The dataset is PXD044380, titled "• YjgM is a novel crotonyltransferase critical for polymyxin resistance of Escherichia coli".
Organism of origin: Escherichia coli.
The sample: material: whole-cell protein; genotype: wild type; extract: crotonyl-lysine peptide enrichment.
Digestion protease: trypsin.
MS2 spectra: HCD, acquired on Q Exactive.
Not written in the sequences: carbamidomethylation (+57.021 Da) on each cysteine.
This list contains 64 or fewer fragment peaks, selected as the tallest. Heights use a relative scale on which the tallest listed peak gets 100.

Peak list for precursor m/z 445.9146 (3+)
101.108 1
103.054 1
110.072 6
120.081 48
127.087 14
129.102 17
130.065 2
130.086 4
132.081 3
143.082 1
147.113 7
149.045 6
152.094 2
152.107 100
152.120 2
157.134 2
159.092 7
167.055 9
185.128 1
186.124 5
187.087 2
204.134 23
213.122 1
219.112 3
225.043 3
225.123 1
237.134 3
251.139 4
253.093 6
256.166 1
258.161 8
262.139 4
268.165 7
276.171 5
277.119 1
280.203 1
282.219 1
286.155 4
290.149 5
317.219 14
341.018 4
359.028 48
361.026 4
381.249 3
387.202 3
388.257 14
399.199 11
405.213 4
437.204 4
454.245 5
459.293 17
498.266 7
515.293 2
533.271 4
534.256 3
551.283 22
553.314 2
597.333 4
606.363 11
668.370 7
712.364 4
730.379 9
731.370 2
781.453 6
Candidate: KFEEK(+68.03)FAALGK
Probability correct: 99%
Other candidates: none
Formula: C64H98N14O17; Calculated mass: 1334.7234 Da; Intensity explained: 39%; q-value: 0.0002; From protein: 2,3-bisphosphoglycerate-independent phosphoglycerate mutase (gpmI, Q8XDE9); Organism: Escherichia coli
What each peak is: 120.081 [immonium F] | 204.134 [y2] | 459.293 [y5] | 129.102 [y1-H2O] | 317.219 [y3] | 388.257 [y4] | 606.363 [y6] | 730.379 [b5] | 258.161 [b2-H2O] | 668.370 [prec²⁺] | 147.113 [y1] | 186.124 [y2-H2O] | 276.171 [b2] | 290.149 [int. FAA] | 130.086 [y1-NH3] | 712.364 [b5-H2O] | 405.213 [b3] | 534.256 [b4] | 387.202 [b3-H2O] | 256.166 [int. AAL] | 101.108 [a1]